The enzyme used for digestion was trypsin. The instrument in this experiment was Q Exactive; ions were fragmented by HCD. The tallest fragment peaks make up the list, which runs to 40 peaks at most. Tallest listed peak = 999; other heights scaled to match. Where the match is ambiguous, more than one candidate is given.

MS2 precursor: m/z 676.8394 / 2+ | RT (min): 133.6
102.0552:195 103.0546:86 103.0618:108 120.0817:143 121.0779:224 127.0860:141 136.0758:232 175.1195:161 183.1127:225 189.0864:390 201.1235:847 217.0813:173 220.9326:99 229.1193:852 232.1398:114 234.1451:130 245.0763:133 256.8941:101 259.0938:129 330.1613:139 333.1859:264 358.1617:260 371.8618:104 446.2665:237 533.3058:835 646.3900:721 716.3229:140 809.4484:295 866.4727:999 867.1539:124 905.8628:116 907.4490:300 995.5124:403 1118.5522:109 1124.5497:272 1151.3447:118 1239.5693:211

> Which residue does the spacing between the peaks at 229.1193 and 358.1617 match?
Gap of 129.0424 observed, consistent with residue mass 129.0426 for glutamate (E).

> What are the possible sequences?
LDEEGYLSLTGR, 0.99

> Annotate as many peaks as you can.
102.0552 (immonium E), 136.0758 (immonium Y), 175.1195 (y(1)), 201.1235 (a(2)), 217.0813 (int(DE-CO)), 229.1193 (b(2)), 232.1398 (y(2)), 245.0763 (int(DE)), 259.0938 (int(EE)), 330.1613 (a(3)), 333.1859 (y(3)), 358.1617 (b(3)), 446.2665 (y(4)), 533.3058 (y(5)), 646.3900 (y(6)), 809.4484 (y(7)), 866.4727 (y(8)), 995.5124 (y(9)), 1124.5497 (y(10)), 1239.5693 (y(11))

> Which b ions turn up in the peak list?
b2 and b3.

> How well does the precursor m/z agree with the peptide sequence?
Theoretical m/z 676.8383; mass error +1.7 ppm.

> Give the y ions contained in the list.
y1, y2, y3, y4, y5, y6, y7, y8, y9, y10 and y11.

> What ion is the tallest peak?
The peak at m/z 866.4727 comes from y(8), that is, the last 8 residues (GYLSLTGR), charge 1+.